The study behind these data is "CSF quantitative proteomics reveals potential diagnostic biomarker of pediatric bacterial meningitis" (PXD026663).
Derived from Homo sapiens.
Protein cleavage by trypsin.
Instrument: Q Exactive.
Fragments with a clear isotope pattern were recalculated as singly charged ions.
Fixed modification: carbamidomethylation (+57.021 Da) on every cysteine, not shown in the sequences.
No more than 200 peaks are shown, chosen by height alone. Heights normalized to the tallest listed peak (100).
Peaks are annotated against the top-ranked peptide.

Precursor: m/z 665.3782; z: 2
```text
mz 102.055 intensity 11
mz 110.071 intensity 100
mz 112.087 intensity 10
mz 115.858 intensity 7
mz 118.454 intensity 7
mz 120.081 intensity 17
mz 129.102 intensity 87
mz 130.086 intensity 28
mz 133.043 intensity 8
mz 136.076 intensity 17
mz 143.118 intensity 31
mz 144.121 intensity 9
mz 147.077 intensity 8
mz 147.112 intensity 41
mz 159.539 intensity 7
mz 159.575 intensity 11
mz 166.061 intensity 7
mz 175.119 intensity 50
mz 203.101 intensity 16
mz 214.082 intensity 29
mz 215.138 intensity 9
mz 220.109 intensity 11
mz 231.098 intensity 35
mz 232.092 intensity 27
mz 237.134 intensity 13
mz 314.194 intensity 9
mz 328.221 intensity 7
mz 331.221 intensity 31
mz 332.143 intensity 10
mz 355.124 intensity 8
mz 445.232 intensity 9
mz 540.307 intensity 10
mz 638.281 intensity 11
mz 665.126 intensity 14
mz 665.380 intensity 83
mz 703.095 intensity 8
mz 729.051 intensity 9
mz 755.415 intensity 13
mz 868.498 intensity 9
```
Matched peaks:
175.119  y1 +R
331.221  y2 +R
231.098  b2 +TE
332.143  b3 +T
445.232  b4 +L
314.194  y2-NH3
755.415  y6-NH3
868.498  y7-NH3
540.307  b5-H2O
203.101  a2
665.380  precursor²⁺
328.221  int. TLL
102.055  immonium E
112.087  immonium R-NH3
Sequences that fit: {"TETLLLQAERR": "99%"}
Elemental formula: C56H100N18O19
Precursor error: +0.5 ppm
Source protein: NELL2-interacting cell ontogeny regulator 1 (NICOL1, Q5BLP8)
Location: 75-85
Protein's organism: Homo sapiens
Order not fixed by the main ion series: T1-E2, L5-E9